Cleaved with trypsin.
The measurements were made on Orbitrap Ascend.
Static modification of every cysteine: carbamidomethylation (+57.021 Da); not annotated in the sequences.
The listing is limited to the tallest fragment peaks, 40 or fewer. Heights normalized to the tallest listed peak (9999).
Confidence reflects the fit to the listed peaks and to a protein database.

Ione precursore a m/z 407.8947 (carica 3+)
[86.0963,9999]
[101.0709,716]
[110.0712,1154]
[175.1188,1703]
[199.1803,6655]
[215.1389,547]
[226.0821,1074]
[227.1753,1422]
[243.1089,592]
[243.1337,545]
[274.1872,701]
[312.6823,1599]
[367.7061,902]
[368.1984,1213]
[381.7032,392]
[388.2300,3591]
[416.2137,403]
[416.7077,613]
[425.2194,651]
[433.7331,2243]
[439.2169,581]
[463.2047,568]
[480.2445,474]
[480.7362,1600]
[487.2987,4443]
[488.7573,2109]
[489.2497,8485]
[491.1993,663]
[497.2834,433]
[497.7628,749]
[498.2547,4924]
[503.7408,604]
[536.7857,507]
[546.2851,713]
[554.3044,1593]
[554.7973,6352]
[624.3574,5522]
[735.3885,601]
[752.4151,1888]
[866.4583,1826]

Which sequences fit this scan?
  LLQ(+0.98)NQHVNVR 98%

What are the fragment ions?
{"imm. L/I": 86.0963, "imm. Q": 101.0709, "imm. H": 110.0712, "y(1)": 175.1188, "a(2)": 199.1803, "int. LQ(+0.98)-CO": 215.1389, "b(2)": 227.1753, "int. NQ": 243.1089, "int. LQ(+0.98)": 243.1337, "y(2)": 274.1872, "y(5)++": 312.6823, "y(3)": 388.2300, "y(7)-NH3++": 425.2194, "y(7)++": 433.7331, "y(4)": 487.2987, "y(8)++": 498.2547, "y(9)-NH3++": 546.2851, "y(9)++": 554.7973, "y(5)": 624.3574, "y(6)": 752.4151, "y(7)": 866.4583}

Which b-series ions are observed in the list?
b2.